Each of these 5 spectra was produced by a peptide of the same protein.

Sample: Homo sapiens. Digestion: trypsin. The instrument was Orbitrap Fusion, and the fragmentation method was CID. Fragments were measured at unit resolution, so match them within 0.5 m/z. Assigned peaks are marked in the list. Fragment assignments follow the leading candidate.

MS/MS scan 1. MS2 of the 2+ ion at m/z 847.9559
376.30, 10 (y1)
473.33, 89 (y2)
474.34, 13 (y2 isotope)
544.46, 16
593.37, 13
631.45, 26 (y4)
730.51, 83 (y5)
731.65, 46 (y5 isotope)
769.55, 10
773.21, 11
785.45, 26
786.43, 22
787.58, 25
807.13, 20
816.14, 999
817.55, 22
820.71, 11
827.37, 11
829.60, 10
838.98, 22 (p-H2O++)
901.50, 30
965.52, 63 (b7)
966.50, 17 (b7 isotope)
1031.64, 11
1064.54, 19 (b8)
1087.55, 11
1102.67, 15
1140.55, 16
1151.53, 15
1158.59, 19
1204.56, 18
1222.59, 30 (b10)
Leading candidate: [TMT6plex]-SM[Oxidation]EASVDVSAPK[TMT6plex] (near certain)

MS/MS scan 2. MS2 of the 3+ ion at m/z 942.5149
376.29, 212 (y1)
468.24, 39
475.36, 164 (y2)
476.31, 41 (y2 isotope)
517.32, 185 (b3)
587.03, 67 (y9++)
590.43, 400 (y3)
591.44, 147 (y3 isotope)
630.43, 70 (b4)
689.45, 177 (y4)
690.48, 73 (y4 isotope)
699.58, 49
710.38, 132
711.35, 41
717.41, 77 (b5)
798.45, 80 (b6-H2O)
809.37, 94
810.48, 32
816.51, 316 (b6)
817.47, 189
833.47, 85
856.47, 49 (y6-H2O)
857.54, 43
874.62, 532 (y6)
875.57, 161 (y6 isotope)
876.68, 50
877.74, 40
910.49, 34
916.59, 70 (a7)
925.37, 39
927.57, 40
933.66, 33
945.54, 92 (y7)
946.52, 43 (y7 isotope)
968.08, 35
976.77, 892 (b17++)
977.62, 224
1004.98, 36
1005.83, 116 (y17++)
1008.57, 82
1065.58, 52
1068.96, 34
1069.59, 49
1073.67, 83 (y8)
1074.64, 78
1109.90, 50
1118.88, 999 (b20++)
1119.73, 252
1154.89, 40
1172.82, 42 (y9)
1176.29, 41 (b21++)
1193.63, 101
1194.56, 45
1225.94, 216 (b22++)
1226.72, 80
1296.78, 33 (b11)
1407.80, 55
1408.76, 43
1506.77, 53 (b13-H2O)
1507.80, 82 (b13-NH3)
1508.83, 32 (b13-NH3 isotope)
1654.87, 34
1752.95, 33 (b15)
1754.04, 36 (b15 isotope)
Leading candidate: [TMT6plex]-ATDLSVQPPSADLEVQAGQVDVK[TMT6plex] (near certain)

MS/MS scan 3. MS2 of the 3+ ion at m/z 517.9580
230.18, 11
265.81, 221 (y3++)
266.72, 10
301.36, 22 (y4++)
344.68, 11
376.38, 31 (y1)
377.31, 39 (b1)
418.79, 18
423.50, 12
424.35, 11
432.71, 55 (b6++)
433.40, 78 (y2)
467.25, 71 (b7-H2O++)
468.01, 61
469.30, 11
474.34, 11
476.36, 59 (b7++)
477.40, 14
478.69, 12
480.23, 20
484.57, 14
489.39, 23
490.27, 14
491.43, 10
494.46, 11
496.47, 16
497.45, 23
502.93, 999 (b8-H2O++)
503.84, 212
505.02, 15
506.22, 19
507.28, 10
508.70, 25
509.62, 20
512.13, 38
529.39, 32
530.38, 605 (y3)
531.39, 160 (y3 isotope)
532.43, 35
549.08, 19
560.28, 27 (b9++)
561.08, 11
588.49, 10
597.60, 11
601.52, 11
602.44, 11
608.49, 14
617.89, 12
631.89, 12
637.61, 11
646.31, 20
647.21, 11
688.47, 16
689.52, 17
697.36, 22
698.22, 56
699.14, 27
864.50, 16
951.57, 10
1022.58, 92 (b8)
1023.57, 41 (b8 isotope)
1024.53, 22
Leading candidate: [TMT6plex]-M[Oxidation]PSFGVSAPGK[TMT6plex] (near certain)

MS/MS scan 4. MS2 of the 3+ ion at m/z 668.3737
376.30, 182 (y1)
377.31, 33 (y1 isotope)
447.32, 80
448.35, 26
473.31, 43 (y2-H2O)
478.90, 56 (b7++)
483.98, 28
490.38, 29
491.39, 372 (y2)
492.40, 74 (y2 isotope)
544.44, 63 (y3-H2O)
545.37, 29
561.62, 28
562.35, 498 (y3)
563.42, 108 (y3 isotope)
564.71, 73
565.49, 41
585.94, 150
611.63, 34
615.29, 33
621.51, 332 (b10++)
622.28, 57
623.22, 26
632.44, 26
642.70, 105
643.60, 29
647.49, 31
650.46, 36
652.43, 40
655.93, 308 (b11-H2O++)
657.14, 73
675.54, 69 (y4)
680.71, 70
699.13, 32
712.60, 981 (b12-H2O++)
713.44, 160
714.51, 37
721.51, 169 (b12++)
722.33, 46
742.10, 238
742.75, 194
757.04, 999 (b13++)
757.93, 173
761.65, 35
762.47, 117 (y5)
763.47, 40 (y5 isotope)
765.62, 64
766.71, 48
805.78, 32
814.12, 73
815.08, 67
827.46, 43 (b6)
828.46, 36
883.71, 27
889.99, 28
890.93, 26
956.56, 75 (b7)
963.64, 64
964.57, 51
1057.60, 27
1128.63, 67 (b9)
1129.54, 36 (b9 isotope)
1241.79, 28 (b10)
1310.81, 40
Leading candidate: [TMT6plex]-LDGAQLEGDLSLADK[TMT6plex] (near certain)

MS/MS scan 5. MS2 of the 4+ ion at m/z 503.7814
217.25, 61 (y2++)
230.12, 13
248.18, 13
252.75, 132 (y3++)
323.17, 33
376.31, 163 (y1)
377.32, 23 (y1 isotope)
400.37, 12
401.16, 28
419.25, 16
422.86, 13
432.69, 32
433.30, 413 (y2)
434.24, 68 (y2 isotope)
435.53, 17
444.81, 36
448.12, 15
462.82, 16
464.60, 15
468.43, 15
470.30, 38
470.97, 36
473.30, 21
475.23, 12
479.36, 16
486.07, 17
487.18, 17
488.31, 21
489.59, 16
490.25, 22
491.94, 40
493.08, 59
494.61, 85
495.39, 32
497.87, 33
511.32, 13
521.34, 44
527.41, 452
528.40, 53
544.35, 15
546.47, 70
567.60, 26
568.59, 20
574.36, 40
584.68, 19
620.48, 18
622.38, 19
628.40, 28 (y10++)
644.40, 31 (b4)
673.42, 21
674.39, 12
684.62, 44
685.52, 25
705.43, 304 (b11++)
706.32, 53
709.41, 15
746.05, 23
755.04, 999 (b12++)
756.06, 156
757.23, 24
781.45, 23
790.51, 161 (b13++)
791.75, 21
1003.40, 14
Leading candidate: [TMT6plex]-LEGDLSLAHEDVAGK[TMT6plex] (near certain)

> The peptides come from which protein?
Protein AHNAK2 (AHNAK2, Q8IVF2).